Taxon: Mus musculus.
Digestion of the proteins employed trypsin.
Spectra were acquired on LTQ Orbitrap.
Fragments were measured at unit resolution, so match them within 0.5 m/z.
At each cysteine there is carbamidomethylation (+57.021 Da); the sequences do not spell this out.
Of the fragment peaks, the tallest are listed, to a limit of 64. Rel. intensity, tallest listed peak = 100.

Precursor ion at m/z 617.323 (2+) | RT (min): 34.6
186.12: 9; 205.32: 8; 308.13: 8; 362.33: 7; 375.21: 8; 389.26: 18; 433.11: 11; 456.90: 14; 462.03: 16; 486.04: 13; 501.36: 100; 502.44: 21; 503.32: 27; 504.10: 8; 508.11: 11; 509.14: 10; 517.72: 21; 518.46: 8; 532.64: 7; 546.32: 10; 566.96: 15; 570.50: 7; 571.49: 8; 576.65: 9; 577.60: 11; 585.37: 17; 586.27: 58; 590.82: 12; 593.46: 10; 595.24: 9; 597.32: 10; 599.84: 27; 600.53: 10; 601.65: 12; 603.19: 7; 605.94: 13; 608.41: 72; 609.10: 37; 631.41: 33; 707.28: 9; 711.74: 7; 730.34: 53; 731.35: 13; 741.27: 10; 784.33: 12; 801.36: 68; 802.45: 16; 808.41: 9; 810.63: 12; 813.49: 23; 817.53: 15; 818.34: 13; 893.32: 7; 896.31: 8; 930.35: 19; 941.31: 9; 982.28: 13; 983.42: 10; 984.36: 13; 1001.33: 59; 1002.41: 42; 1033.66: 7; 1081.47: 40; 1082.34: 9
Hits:
#1 TMAEAVQNHVK(+6.02) (confidence 99%)
Modifications: a heavy SILAC label on K11; Molecular formula: C45[13C]6H86N16O17S; Share of listed intensity explained: 57%; Bond coverage: 10 of 10; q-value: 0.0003; Protein: Thioredoxin reductase 2, mitochondrial (Txnrd2, Q9JLT4); Protein's organism: Mus musculus; Observed mass: 1232.631 Da; Order taken from the database: none
Labelled peaks:
| m/z | ion |
|---|---|
| 389.26 | y3 |
| 503.32 | y4 |
| 631.41 | y5 |
| 730.34 | y6 |
| 801.36 | y7 |
| 930.35 | y8 |
| 1001.33 | y9 |
| 501.36 | y9 2+ |
| 566.96 | y10 2+ |
| 433.11 | b4 |
| 603.19 | b6 |
| 982.28 | b9 |
| 1081.47 | b10 |
| 784.33 | y7-NH3 |
| 585.37 | b6-H2O |
| 486.04 | b5-H2O or y4-NH3 |
| 608.41 | parent-H2O 2+ |
| 609.10 | parent-NH3 2+ |
| 802.45 | y7 isotope |
| 983.42 | b9 isotope |
| 1002.41 | y9 isotope |
| 1082.34 | b10 isotope |